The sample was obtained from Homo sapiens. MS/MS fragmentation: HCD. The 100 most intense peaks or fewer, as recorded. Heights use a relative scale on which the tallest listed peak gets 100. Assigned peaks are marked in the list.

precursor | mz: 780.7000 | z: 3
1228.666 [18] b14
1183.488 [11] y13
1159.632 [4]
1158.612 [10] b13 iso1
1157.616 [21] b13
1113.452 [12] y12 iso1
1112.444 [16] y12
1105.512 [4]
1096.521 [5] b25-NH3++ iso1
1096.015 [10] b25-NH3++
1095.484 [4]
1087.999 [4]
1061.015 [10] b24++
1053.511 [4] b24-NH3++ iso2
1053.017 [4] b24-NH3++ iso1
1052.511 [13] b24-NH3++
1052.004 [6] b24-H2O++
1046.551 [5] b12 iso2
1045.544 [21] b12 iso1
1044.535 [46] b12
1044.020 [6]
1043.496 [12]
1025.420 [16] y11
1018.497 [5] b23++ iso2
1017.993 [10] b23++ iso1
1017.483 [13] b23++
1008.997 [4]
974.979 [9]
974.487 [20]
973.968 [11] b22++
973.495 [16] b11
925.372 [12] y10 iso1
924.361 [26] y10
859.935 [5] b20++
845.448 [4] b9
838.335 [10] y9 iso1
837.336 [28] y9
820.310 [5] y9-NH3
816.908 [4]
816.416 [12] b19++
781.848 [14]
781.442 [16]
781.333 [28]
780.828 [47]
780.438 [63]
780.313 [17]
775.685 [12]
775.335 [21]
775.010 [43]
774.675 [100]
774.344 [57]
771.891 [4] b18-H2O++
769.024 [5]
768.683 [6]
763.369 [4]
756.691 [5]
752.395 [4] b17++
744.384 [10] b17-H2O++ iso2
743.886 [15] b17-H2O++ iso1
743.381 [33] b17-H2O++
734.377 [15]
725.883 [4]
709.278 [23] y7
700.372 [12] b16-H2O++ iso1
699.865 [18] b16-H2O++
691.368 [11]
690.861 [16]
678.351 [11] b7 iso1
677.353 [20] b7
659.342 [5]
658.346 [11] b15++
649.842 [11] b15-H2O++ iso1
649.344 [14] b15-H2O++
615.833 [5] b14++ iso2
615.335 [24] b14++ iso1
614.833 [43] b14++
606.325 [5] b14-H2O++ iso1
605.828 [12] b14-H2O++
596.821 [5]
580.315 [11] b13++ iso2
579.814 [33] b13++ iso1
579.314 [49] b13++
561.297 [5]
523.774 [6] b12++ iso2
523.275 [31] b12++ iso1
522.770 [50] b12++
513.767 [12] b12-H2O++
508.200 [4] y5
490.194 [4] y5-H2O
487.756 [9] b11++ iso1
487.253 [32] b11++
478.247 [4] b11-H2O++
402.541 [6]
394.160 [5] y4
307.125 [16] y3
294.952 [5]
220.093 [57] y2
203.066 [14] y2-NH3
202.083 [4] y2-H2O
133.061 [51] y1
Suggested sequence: KSVSTSSPAGAAIASTSGASNNSSSN (very strong, 99%)
Formula: C91H154N30O42; Calculated mass: 2339.0837 Da; Explained intensity: 64%; Backbone bonds with an ion: 16 of 25; Protein's organism: Homo sapiens; Residues whose order the peaks leave open: K1-S7, P8-A9, G10-A11, G18-A19